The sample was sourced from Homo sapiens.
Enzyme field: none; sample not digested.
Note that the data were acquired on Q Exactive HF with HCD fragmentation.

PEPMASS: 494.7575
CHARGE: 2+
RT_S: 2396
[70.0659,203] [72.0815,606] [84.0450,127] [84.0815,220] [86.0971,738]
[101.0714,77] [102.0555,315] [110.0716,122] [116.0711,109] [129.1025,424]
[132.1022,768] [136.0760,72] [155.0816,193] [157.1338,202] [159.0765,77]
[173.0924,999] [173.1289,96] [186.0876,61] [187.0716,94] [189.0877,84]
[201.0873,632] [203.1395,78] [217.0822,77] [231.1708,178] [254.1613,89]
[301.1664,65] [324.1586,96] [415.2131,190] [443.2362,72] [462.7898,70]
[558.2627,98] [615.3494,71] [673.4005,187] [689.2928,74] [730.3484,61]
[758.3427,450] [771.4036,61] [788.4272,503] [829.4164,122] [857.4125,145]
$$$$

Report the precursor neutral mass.
987.500 Da [(m/z − 1.00728) × 2].

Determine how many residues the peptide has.
9 amino acid residues.

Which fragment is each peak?
V immonium (72.0815); E-18 immonium (84.0450); L/I immonium (86.0971); Q immonium (101.0714); E immonium (102.0555); y1 (132.1022); a2 (173.0924); int(GQ) (186.0876); int(DT-28) (189.0877); b2 (201.0873); int(DT) (217.0822); y2 (231.1708); int(TRGQ) (443.2362); y6 (673.4005); a7 (730.3484); b7 (758.3427); y7-17 (771.4036); y7 (788.4272); a8 (829.4164); b8 (857.4125)

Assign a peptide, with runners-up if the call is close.
AEDTRGQVL
Chance of being right: 0.98
Not ruled out: none in contention